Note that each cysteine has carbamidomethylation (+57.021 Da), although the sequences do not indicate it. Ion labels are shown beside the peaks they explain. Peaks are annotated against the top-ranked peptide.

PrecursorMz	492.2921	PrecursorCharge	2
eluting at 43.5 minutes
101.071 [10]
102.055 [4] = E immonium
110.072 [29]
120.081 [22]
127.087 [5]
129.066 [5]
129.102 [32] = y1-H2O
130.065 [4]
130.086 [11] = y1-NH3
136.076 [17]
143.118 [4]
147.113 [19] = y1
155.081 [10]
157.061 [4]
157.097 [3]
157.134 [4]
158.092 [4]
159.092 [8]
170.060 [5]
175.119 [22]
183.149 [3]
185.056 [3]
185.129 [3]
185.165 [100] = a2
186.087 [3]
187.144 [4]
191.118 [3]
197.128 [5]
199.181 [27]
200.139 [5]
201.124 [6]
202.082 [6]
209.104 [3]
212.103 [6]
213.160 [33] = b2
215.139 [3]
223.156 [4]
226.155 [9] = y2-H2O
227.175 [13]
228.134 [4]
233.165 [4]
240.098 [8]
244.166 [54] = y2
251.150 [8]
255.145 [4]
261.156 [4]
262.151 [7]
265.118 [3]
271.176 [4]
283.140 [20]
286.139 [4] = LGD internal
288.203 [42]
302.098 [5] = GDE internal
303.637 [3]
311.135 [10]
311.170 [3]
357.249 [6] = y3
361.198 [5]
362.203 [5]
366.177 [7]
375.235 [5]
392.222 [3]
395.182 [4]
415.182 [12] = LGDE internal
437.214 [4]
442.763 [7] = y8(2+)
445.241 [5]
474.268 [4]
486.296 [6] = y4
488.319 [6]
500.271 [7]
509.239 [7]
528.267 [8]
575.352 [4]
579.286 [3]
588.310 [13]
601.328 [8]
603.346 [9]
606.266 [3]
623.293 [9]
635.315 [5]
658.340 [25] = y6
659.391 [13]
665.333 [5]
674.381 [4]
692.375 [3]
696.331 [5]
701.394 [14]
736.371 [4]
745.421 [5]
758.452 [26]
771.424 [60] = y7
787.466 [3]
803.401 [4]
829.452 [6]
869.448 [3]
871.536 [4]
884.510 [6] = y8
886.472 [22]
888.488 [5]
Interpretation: VILGDELPK [near certain, 99%]
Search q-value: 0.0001 | From protein: Proteasome subunit beta type-9 (Psmb9, P28076) | Measured neutral mass: 982.570 Da

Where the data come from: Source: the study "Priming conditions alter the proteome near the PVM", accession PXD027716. This sample is of Mus musculus origin. Conditions of this sample: strain: T. gondii ME49 expressing GFP and luciferase; material: bone marrow-derived dendritic cells; treatment: Toxoplasma gondii infection; time: 2 h post-infection. Digested with trypsin. Run on Q Exactive HF, fragmented with HCD.